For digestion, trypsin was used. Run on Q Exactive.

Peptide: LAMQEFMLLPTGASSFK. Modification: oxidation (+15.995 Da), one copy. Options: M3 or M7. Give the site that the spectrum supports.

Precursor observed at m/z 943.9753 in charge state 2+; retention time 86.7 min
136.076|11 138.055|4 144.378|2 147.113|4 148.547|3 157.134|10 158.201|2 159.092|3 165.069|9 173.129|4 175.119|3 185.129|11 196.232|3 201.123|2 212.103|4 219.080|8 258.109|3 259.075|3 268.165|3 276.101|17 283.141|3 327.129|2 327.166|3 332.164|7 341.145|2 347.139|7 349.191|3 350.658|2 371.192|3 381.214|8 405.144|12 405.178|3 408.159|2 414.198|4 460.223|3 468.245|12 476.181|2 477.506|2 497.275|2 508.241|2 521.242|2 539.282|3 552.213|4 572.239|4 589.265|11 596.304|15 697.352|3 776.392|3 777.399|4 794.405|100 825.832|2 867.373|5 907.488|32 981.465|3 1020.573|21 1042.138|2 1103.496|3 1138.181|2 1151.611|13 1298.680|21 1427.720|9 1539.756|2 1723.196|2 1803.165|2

Take b5 at 589.265, y11 at 1151.611 and y12 at 1298.680: this evidence fits M3 and not M7. The site of modification is M3; the peptide is LAM[Oxidation]QEFMLLPTGASSFK.

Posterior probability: 0.99
Annotated peaks:
- 147.113: y1
- 157.134: a2
- 185.129: b2
- 219.080: internal-AM[Oxidation]
- 258.109: internal-QE
- 268.165: b3-CH4SO
- 276.101: internal-M[Oxidation]Q
- 327.166: internal-PTGA
- 332.164: b3
- 347.139: internal-AM[Oxidation]Q
- 381.214: y3
- 405.144: internal-M[Oxidation]QE
- 405.178: internal-QEF
- 408.159: internal-EFM
- 414.198: internal-PTGAS
- 460.223: b4
- 468.245: y4
- 476.181: internal-AM[Oxidation]QE
- 521.242: internal-EFML
- 539.282: y5
- 552.213: internal-M[Oxidation]QEF
- 572.239: b5-NH3
- 589.265: b5
- 596.304: y6
- 697.352: y7
- 776.392: y8-H2O
- 794.405: y8
- 867.373: b7
- 907.488: y9
- 1020.573: y10
- 1151.611: y11
- 1298.680: y12
- 1427.720: y13